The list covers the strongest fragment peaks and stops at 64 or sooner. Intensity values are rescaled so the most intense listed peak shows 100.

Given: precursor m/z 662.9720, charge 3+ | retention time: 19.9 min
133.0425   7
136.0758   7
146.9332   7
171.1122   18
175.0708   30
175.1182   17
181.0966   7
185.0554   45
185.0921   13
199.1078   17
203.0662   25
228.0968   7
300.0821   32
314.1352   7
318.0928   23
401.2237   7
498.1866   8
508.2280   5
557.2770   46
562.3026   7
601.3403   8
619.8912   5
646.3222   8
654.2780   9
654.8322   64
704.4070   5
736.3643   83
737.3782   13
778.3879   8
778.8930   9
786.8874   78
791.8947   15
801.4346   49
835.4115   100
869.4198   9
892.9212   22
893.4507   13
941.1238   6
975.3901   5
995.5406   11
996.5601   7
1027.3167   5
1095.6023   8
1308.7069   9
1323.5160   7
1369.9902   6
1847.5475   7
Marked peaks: y1 +R at 175.1182, y6 at 801.4346, y6^2 at 401.2237, y11^2 at 654.8322, y12^2 +Y at 736.3643, y13^2 +T at 786.8874, y14^2 +P at 835.4115, y14^3 at 557.2770, y15^2 +D at 892.9212, b2 +DS at 203.0662, b3 +D at 318.0928, y11-17^2 at 646.3222, b2-18 at 185.0554, b3-18 at 300.0821, b5-18 at 498.1866, a2 at 175.0708, internal-PT-28 at 171.1122, internal-PT-18 at 181.0966, internal-PT at 199.1078, internal-DPT at 314.1352, imm(Y) at 136.0758
Peptide: DSDPTYGQQGHPNTWKR
Conf.: very high, 99%
Formula: C85H123N27O29
Monoisotopic mass: 1985.8980 Da
Precursor mass error: -1.9 ppm
Explained intensity: 77%

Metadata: Sampled organism(s): Homo sapiens. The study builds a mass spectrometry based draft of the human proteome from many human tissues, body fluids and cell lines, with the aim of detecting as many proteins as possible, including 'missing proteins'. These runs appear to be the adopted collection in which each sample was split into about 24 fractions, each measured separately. Fragmentation used: HCD.